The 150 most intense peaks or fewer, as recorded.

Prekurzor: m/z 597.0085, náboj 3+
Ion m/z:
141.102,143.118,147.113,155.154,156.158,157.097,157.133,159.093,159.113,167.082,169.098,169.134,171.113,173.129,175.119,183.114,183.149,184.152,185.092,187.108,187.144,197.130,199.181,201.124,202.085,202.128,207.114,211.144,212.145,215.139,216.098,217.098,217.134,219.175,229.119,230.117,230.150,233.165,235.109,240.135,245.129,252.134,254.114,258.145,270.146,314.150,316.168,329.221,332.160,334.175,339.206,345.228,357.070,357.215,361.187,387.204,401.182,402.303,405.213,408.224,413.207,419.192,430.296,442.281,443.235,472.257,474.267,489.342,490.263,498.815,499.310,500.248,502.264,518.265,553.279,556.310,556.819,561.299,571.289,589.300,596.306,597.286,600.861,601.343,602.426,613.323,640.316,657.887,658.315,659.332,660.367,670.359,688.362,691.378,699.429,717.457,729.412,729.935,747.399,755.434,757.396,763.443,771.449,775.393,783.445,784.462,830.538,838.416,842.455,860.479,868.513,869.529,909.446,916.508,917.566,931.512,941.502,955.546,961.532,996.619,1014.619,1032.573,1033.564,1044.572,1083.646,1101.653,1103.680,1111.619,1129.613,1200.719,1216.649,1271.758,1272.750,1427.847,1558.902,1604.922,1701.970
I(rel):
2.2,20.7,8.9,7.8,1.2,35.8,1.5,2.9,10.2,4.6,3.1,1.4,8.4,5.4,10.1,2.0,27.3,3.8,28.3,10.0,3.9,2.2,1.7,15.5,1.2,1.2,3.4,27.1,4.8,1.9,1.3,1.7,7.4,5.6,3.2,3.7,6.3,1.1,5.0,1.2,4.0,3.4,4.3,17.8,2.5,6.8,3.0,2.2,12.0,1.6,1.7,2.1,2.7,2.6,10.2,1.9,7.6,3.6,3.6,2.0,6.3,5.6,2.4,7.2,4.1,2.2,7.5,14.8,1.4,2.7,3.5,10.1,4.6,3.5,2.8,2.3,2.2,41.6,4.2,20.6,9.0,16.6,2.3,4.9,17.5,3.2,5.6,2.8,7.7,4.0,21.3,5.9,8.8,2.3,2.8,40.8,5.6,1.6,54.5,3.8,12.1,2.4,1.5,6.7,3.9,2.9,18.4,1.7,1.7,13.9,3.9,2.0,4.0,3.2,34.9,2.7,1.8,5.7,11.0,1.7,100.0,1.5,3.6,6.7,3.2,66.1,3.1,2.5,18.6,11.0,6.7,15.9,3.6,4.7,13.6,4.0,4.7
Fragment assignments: [(147.113, "y1"), (402.303, "y3"), (489.342, "y4"), (602.426, "y5"), (717.457, "y6"), (830.538, "y7"), (917.566, "y8"), (1014.619, "y9"), (1101.653, "y10"), (1200.719, "y11"), (600.861, "y11²⁺"), (1271.758, "y12"), (1604.922, "y15"), (1701.970, "y16"), (185.092, "b2"), (332.160, "b3"), (419.192, "b4"), (518.265, "b5"), (589.300, "b6"), (688.362, "b7"), (775.393, "b8"), (699.429, "y6-H2O"), (996.619, "y9-H2O"), (498.815, "y9-H2O²⁺"), (1083.646, "y10-H2O"), (167.082, "b2-H2O"), (314.150, "b3-H2O"), (401.182, "b4-H2O"), (500.248, "b5-H2O"), (571.289, "b6-H2O"), (670.359, "b7-H2O"), (757.396, "b8-H2O"), (157.097, "a2"), (490.263, "a5"), (561.299, "a6"), (660.367, "a7"), (747.399, "a8"), (143.118, "int. VA-CO"), (159.113, "int. SV-CO"), (169.098, "int. SV-H2O"), (171.113, "int. VA"), (173.129, "int. SL-CO"), (183.114, "int. SL-H2O"), (187.108, "int. SV"), (201.124, "int. SL"), (207.114, "int. FS-CO"), (217.098, "int. FS-H2O"), (217.134, "int. PF-CO"), (229.119, "int. LD"), (230.150, "int. SK[+14.0157]"), (235.109, "int. FS"), (240.135, "int. SVA-H2O"), (245.129, "int. PF"), (258.145, "int. SVA"), (316.168, "int. FSV-H2O"), (334.175, "int. FSV"), (357.215, "int. SVAV"), (405.213, "int. FSVA"), (502.264, "int. PFSVA"), (613.323, "int. PSLDLS"), (202.128, "int. SL+i")]
Match: SPFSVAVSPSLDLSK[+14.0157]IK
Match confidence: 75%
Competing matches: SPFSVAVSPSLDLSKIK[+14.0157] [15%]
The peaks do not settle the modification site.
Source protein: Filamin-A (FLNA, P21333)
Location: 959-975
Precursor neutral mass: 1788.004 Da

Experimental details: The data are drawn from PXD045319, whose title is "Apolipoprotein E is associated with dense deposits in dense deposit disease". Sample origin: Homo sapiens. The proteins were cleaved with trypsin.